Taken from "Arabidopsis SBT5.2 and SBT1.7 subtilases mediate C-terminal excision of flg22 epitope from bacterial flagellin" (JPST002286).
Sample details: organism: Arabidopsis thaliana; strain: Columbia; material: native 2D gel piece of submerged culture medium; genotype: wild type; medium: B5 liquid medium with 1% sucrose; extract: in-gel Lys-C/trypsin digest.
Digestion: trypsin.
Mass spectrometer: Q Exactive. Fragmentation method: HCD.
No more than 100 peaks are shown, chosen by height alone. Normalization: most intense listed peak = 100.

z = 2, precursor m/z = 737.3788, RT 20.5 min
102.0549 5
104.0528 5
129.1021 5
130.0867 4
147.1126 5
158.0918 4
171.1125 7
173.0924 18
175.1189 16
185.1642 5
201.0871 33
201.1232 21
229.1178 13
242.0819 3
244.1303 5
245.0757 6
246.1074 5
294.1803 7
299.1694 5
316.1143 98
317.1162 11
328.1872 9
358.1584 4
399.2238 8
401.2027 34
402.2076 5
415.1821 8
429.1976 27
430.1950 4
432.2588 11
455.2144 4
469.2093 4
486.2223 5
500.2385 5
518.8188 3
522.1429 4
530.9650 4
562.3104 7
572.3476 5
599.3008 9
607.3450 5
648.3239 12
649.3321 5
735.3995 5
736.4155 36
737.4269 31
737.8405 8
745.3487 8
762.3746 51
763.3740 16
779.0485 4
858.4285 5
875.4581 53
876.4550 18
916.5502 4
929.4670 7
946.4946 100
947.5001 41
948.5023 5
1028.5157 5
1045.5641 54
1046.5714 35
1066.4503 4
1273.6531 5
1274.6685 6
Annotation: y1 +R 175.1189, y4 +SGI 432.2588, y7 +NSE 762.3746, y8 +I 875.4581, y9 +A 946.4946, y10 +V 1045.5641, b2 +AE 201.0871, b3 +D 316.1143, b4 +I 429.1976, b6 +VA 599.3008, y1-NH3 158.0918, y7-NH3 745.3487, y8-NH3 858.4285, y9-NH3 929.4670, a2 173.0924, a4 401.2027, int(VA) 171.1125, int(DI-CO) 201.1232, int(DI) 229.1178, int(ED) 245.0757, int(AIN) 299.1694, int(DIV) 328.1872, int(EDI) 358.1584, int(DIVA) 399.2238, imm(E) 102.0549, b3 isotope 317.1162, a4 isotope 402.2076, y7 isotope 763.3740, y8 isotope 876.4550, y9 isotope 947.5001, y9 2nd isotope 948.5023, y10 isotope 1046.5714
Peptide matches:
1. AEDIVAINSESGIR: 99%
Modified residues: none; Calculated monoisotopic mass: 1472.7471 Da; Mass error: -2.7 ppm; Matched intensity: 77%; Backbone bonds with an ion: 8 of 13; Residues the ladder does not order: A1-E2, N8-E10, S11-I13